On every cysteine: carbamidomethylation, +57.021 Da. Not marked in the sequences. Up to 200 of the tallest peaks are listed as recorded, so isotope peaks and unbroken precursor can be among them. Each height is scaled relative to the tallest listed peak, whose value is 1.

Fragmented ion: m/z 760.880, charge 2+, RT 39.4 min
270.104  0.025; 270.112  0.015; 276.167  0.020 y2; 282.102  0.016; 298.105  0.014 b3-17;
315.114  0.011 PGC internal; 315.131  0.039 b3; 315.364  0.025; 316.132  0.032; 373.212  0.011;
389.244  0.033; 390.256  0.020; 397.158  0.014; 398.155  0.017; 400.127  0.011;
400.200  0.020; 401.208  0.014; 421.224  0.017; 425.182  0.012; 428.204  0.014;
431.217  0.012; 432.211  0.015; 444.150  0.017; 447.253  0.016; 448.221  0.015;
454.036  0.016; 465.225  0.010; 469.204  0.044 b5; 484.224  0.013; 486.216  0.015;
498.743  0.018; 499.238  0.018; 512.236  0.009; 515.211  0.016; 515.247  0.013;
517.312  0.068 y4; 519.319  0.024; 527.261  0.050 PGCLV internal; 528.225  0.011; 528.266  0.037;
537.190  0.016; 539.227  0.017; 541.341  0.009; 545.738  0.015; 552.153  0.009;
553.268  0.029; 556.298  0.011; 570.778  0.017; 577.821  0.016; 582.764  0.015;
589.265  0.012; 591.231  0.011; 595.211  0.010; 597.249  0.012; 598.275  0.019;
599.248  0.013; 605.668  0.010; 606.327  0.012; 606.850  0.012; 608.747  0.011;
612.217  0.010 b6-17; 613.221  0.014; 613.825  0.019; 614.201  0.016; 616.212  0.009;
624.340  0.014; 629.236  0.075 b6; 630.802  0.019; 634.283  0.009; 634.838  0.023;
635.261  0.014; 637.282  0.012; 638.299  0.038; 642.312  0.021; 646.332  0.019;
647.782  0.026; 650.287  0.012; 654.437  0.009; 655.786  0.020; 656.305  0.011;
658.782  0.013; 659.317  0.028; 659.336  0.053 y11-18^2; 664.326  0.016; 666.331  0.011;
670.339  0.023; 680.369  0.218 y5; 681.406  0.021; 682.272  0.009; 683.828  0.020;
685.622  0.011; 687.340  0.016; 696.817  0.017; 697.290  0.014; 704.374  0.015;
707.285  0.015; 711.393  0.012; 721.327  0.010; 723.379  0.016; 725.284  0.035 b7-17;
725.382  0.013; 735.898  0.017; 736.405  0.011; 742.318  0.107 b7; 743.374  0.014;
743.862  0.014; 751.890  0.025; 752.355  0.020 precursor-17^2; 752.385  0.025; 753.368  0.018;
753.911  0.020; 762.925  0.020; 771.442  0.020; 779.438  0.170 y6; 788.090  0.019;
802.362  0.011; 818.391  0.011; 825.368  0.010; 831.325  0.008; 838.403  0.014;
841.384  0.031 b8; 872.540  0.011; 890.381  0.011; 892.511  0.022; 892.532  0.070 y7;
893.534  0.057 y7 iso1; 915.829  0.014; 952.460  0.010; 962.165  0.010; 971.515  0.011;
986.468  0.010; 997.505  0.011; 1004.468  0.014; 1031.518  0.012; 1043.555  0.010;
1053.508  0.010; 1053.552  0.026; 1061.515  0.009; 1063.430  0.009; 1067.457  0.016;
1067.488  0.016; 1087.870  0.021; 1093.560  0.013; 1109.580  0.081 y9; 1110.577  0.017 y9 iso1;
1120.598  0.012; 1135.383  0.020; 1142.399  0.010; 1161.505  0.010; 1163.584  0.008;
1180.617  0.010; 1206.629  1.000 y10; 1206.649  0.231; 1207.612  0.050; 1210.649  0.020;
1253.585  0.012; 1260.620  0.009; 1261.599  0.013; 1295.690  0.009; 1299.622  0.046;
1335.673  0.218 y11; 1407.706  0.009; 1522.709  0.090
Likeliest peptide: ANEPGCLVYQLTR (confidence 99%)
PTMs: only the fixed ones
Monoisotopic mass: 1519.7453 Da
Explained intensity: 49%
Observed mass: 1519.745 Da
Stretches of unproven order: A1-N2, Q10-L11, T12-R13

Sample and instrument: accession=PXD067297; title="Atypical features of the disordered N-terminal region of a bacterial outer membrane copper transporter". Sample species: Caulobacter vibrioides NA1000. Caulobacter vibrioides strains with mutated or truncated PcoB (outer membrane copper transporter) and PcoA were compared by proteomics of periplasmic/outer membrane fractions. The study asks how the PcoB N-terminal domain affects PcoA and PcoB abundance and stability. Recorded for this sample: strain: NA1000; medium: PYE. Proteins were digested with trypsin. The instrument was timsTOF Pro.